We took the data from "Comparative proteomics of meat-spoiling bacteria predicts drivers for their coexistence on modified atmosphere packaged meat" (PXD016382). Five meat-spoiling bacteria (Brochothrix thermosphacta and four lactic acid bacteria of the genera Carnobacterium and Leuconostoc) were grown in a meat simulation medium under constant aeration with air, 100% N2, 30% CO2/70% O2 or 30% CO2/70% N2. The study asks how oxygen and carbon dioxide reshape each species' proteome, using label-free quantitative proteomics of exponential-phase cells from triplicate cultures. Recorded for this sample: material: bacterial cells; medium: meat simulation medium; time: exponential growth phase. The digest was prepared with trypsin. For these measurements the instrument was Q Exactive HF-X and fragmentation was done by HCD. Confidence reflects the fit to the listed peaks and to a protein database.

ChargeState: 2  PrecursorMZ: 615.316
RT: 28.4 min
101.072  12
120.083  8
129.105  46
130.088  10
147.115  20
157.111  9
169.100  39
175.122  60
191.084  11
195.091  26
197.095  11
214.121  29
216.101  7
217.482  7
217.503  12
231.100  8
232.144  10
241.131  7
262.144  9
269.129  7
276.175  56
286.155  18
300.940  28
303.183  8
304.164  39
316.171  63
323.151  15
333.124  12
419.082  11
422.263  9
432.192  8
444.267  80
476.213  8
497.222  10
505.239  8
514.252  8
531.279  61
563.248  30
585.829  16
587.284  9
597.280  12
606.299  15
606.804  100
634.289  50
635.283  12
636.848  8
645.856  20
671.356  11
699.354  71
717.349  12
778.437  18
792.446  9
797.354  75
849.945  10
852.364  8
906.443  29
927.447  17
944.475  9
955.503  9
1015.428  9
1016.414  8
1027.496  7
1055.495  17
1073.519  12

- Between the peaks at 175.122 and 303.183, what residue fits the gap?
  For a gap of 128.061, the match is glutamine (Q), with residue mass 128.059.

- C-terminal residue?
  R = arginine.

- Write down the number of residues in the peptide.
  A total of 10 residues.

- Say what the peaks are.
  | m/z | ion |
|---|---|
| 175.12 | y1+ |
| 303.18 | y2+ |
| 531.28 | y4+ |
| 717.35 | y6+ |
| 944.48 | y8+ |
| 1073.52 | y9+ |
| 286.16 | b2+ |
| 699.35 | b6+ |
| 927.45 | b8+ |
| 1055.50 | b9+ |
| 157.11 | y1-H2O+ |
| 514.25 | y4-NH3+ |
| 269.13 | b2-NH3+ |
| 671.36 | a6+ |
| 606.80 | precursor-NH3++ |
| 101.07 | imm. Q |

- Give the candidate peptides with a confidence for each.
  RENLGEPMQR (prob. 0.99)

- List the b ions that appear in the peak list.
  b2, b6, b8 and b9.

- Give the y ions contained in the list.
  y1, y2, y4, y6, y8 and y9.

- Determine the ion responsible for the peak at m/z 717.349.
  m/z 717.349, ion y6+, the last 6 residues (GEPMQR), charge 1+.